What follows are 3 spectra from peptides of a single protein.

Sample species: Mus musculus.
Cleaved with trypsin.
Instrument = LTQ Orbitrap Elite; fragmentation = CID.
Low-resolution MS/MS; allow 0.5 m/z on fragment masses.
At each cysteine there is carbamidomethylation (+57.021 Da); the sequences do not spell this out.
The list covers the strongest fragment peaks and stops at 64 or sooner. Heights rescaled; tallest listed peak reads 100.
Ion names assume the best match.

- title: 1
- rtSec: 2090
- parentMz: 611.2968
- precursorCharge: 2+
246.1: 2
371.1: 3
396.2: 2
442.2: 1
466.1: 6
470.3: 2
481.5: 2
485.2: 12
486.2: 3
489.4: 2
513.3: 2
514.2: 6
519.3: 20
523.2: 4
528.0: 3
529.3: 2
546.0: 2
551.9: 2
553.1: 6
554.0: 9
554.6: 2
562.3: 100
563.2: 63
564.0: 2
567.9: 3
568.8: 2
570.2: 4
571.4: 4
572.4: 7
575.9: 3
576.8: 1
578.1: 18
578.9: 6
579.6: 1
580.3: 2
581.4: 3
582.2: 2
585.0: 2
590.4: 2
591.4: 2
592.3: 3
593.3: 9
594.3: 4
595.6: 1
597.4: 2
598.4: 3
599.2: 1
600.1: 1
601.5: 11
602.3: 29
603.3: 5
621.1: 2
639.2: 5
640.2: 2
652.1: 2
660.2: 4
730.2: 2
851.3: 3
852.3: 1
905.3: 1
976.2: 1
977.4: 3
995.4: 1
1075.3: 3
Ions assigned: y10-H3PO4²⁺ at 470.3 | y5 at 485.2 | y5 isotope at 486.2 | y10²⁺ at 519.3 | b6-NH3 at 553.1 | y6-H3PO4 at 554.0 | parent-H3PO4²⁺ at 562.3 | y11²⁺ at 567.9 | b6 at 570.2 | parent-H2O²⁺ at 602.3 | b7-H3PO4 at 639.2 | b7-H3PO4 isotope at 640.2 | y8 at 851.3 | y8 isotope at 852.3 | b11-H3PO4 at 977.4 | b11 at 1075.3
Hits: {"SPGEAKS(+79.97)PAAVK": "99%"}

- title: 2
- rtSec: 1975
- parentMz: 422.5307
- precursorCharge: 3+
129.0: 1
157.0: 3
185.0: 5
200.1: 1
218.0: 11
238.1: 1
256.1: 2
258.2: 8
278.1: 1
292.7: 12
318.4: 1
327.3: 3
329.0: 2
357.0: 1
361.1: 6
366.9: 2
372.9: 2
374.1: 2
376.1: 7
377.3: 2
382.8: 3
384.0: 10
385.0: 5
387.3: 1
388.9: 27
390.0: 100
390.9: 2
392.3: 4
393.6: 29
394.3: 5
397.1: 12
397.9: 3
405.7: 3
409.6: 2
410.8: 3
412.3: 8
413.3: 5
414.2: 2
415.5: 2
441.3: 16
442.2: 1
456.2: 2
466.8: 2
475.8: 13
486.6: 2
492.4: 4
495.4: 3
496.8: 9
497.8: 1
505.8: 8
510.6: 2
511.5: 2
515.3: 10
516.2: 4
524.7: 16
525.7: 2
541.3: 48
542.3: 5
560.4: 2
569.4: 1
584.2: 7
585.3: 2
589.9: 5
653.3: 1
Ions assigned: a2 at 157.0 | b2 at 185.0 | y2 at 218.0 | b3 at 256.1 | b6²⁺ or y6-H3PO4²⁺ at 292.7 | b7-H3PO4²⁺ at 327.3 | parent-H3PO4³⁺ at 390.0 | y8-H3PO4²⁺ at 392.3 | y11³⁺ at 393.6 | y7-NH3²⁺ or y7-H2O²⁺ at 397.1 | y7²⁺ at 405.7 | y8²⁺ at 441.3 | b5 at 456.2 | b10-H3PO4²⁺ at 475.8 | y9-H2O²⁺ at 496.8 | y9²⁺ at 505.8 | y5 at 515.3 | y5 isotope at 516.2 | b10²⁺ at 524.7 | y10²⁺ at 541.3 | y11²⁺ at 589.9
Hits: {"SPAEAKS(+79.97)PAEAK": "99%"}

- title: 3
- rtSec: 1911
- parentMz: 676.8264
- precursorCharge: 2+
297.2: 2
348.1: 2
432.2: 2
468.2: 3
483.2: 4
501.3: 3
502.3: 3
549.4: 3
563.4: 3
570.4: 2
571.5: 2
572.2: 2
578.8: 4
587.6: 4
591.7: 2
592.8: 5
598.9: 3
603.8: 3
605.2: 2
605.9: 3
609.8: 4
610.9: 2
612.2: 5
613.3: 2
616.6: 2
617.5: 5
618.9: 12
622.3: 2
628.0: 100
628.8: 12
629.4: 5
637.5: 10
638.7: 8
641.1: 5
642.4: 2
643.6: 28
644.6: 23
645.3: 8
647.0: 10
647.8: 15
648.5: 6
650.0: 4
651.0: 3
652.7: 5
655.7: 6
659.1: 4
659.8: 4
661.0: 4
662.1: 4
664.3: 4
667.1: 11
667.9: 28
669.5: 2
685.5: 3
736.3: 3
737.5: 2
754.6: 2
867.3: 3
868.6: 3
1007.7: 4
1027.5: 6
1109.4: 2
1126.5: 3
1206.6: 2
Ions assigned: b4-H2O at 468.2 | y5-H2O at 483.2 | y5 at 501.3 | y10²⁺ at 563.4 | y6-H3PO4 at 570.4 | parent-H3PO4²⁺ at 628.0 | parent-H2O²⁺ at 667.9 | b6 at 685.5 | y8 at 867.3 | y10-H3PO4 at 1027.5 | b11 at 1206.6
Hits: {"VKEEAKS(+79.97)PGEAK": "99%"}

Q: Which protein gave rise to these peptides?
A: Neurofilament heavy polypeptide (Nefh, P19246).

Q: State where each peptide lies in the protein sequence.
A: VKEEAKSPGEAK (517-528), SPAEAKSPAEAK (601-612), SPGEAKSPAAVK (715-726).

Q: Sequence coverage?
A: Covered: 36 of 1090 residues = 3%.